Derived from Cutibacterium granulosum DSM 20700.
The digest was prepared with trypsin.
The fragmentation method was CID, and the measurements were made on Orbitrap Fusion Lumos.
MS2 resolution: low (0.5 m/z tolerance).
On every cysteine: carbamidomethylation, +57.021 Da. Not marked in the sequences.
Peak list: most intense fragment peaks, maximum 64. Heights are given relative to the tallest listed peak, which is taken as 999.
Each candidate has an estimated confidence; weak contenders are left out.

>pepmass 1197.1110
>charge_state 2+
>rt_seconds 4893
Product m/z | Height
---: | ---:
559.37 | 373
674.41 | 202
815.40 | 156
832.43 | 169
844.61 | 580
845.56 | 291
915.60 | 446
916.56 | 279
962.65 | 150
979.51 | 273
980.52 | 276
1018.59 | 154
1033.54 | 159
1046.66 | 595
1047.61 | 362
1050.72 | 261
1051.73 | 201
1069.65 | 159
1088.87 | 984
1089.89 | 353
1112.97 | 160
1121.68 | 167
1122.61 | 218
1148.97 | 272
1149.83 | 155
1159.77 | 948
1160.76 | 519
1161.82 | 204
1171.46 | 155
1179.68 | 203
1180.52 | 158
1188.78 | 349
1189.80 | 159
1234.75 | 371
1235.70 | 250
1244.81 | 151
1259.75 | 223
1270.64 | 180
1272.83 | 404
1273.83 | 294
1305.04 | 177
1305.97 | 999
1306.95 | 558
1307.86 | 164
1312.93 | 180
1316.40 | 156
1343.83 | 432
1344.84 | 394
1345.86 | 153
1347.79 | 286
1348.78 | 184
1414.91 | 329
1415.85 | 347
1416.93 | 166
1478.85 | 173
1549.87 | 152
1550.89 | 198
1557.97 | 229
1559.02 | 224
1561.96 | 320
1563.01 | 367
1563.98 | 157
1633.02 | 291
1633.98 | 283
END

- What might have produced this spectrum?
  PSANPYMAFAAILMAGIDGIQNK
Chance of being right: 99%

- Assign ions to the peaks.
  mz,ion
559.37,y5
674.41,y6
844.61,y8
915.60,y9
1046.66,y10
1159.77,y11
1272.83,y12
1343.83,y13
1414.91,y14
1561.96,y15
1633.02,y16
1069.65,y20²⁺
1148.97,y22²⁺
832.43,b8
979.51,b9
1050.72,b10
1121.68,b11
1234.75,b12
1347.79,b13
1478.85,b14
1549.87,b15
815.40,b8-NH3
962.65,b9-NH3
1033.54,b10-NH3
845.56,y8 M+1
916.56,y9 M+1
1047.61,y10 M+1
1051.73,b10 M+1
1160.76,y11 M+1
1235.70,b12 M+1
1273.83,y12 M+1
1344.84,y13 M+1
1348.78,b13 M+1
1415.85,y14 M+1
1563.01,y15 M+1
1633.98,y16 M+1

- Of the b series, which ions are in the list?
  b8, b9, b10, b11, b12, b13, b14 and b15.

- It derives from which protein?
  Glutamine synthetase (H641_07422, U1F9V5), residues 368 to 390.